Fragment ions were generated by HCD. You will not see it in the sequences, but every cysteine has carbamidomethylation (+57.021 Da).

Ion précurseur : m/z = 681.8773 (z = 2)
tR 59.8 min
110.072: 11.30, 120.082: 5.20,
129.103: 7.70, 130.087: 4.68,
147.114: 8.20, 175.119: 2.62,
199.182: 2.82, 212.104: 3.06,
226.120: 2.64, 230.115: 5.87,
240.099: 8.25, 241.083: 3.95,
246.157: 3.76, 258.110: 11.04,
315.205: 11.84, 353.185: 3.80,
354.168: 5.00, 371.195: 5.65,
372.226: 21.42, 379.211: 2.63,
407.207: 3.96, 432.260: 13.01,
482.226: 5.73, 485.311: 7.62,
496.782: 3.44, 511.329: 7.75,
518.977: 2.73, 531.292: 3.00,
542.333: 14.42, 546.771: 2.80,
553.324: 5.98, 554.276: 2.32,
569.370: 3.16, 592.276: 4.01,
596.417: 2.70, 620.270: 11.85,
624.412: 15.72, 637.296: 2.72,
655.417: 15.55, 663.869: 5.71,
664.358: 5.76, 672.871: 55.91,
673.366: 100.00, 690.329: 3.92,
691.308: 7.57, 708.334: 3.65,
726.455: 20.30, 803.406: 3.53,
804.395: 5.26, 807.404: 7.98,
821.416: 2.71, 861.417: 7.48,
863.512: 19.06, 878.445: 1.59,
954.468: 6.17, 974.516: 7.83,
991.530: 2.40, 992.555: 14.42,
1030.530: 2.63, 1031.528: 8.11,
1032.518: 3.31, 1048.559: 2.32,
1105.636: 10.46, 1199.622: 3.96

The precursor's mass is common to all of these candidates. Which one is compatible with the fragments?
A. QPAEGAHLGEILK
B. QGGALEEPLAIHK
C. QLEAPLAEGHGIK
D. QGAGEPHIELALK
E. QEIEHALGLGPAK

Result: E, QEIEHALGLGPAK.

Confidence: confident
Peak labels:
110.072	imm(H)
129.103	y1-H2O
130.087	y1-NH3
147.114	y1
226.120	int GPA
230.115	a2
240.099	b2-H2O
241.083	b2-NH3
258.110	b2
315.205	y3
353.185	b3-H2O
354.168	b3-NH3
371.195	b3
372.226	y4
379.211	int HALG
432.260	y9++
482.226	b4-H2O
485.311	y5
496.782	y10++
542.333	y6
553.324	y11++
620.270	b5-NH3
637.296	b5
655.417	y7
672.871	parent-H2O++
673.366	parent-NH3++
690.329	b6-H2O
691.308	b6-NH3
708.334	b6
726.455	y8
803.406	b7-H2O
804.395	b7-NH3
821.416	b7
861.417	b8-NH3
863.512	y9
878.445	b8
991.530	b9
992.555	y10
1030.530	b10-H2O
1031.528	b10-NH3
1105.636	y11
1199.622	b12-NH3